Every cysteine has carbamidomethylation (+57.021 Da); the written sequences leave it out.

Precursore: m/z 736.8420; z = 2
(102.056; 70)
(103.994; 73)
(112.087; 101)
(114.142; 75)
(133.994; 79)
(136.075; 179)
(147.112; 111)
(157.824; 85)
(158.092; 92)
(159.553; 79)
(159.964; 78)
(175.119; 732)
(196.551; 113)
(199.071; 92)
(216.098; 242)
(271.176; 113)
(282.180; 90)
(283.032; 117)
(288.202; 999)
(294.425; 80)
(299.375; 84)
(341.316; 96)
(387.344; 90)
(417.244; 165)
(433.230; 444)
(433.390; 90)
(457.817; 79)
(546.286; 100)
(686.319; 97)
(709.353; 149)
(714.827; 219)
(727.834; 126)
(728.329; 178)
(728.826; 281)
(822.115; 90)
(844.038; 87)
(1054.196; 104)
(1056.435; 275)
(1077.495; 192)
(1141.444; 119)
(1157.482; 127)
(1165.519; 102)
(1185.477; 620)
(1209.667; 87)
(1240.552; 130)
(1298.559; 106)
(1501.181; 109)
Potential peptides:
  TNYNDRYEEIR: secure
PTMs: none | Elemental formula: C62H93N19O23 | Calculated mass: 1471.6692 Da | Matched intensity: 71% | Backbone bonds with an ion: 8 of 10 | Protein: 60S ribosomal protein L7a (RPL7A, A0A671W8S7) | Location: 224-234 | Taxon: Sparus aurata | Observed mass: 1471.669 Da
Peak identities:
(102.056; 70) (imm. E)
(103.994; 73) (unassigned)
(112.087; 101) (imm. R-NH3)
(114.142; 75) (unassigned)
(133.994; 79) (unassigned)
(136.075; 179) (imm. Y)
(147.112; 111) (unassigned)
(157.824; 85) (unassigned)
(158.092; 92) (y1-NH3)
(159.553; 79) (unassigned)
(159.964; 78) (unassigned)
(175.119; 732) (y1)
(196.551; 113) (unassigned)
(199.071; 92) (b2-NH3)
(216.098; 242) (b2)
(271.176; 113) (y2-NH3)
(282.180; 90) (unassigned)
(283.032; 117) (unassigned)
(288.202; 999) (y2)
(294.425; 80) (unassigned)
(299.375; 84) (unassigned)
(341.316; 96) (unassigned)
(387.344; 90) (unassigned)
(417.244; 165) (y3)
(433.230; 444) (y6^2)
(433.390; 90) (unassigned)
(457.817; 79) (unassigned)
(546.286; 100) (y4)
(686.319; 97) (y10^2)
(709.353; 149) (y5)
(714.827; 219) (unassigned)
(727.834; 126) (p-H2O^2)
(728.329; 178) (p-NH3^2)
(728.826; 281) (p-NH3^2+i)
(822.115; 90) (unassigned)
(844.038; 87) (unassigned)
(1054.196; 104) (unassigned)
(1056.435; 275) (b8)
(1077.495; 192) (y8-NH3)
(1141.444; 119) (unassigned)
(1157.482; 127) (a9)
(1165.519; 102) (unassigned)
(1185.477; 620) (b9)
(1209.667; 87) (unassigned)
(1240.552; 130) (y9-NH3)
(1298.559; 106) (b10)
(1501.181; 109) (unassigned)

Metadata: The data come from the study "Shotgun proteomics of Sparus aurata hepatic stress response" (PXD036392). Source species: Sparus aurata. The proteins had been digested by trypsin. Source instrument: Q Exactive.